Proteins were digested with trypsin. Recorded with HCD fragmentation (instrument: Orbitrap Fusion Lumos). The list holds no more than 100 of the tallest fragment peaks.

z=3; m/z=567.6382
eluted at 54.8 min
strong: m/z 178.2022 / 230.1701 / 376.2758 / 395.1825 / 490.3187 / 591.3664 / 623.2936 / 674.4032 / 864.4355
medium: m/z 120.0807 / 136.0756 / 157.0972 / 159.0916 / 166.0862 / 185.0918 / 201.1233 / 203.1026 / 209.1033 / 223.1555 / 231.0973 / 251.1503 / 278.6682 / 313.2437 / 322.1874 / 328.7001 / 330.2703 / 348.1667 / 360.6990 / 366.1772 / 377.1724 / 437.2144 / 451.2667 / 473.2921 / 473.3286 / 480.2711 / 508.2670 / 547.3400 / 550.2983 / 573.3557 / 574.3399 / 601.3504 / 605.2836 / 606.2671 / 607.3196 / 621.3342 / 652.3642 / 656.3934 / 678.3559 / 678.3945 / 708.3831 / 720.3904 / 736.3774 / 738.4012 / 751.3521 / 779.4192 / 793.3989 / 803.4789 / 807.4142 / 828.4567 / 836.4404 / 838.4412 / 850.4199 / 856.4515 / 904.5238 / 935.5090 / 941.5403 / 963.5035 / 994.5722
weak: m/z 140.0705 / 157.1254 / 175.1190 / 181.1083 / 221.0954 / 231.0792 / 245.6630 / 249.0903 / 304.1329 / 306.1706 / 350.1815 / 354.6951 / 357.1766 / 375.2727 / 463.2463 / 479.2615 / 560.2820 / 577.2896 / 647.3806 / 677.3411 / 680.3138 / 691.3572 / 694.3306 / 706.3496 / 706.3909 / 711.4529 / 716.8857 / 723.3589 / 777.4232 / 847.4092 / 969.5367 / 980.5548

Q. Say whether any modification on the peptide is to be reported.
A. Yes: oxidation on M10 and a TMT 6/10/11-plex tag on K13.

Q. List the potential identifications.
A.
* WAHLDIAGVM(ox)TNK(tmt) (confidence 99%)

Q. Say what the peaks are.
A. 157.0972 int. GV | 159.0916 W immonium | 181.1083 int. AH-CO | 209.1033 int. AH | 221.0954 int. M(ox)T-CO | 223.1555 int. HL-CO | 230.1701 whole tag | 231.0792 int. M(ox)T-H2O | 245.6630 y2++ | 249.0903 int. M(ox)T | 251.1503 int. HL | 304.1329 int. GVM(ox) | 322.1874 int. AHL | 357.1766 int. DIAG | 360.6990 y4-H2O++ | 366.1772 int. HLD | 376.2758 y1 | 377.1724 b3-H2O | 395.1825 b3 | 437.2144 int. AHLD | 473.2921 y2-NH3 | 479.2615 int. HLDI | 480.2711 a4 | 490.3187 y2 | 508.2670 b4 | 573.3557 y3-H2O | 574.3399 y3-NH3 | 591.3664 y3 | 605.2836 b5-H2O | 623.2936 b5 | 674.4032 y4-CH4SO | 708.3831 a6 | 720.3904 y4-H2O | 736.3774 b6 | 738.4012 y4 | 779.4192 a7 | 807.4142 b7 | 836.4404 a8 | 864.4355 b8 | 935.5090 a9 | 963.5035 b9

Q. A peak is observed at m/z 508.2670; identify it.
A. Assignment for m/z 508.2670: b4, i.e. the first 4 residues (WAHL), charge 1+.

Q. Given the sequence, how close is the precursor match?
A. We calculate m/z 567.6379, so the error is +0.5 ppm.

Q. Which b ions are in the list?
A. b3, b4, b5, b6, b7, b8 and b9.

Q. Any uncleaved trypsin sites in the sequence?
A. No missed cleavages.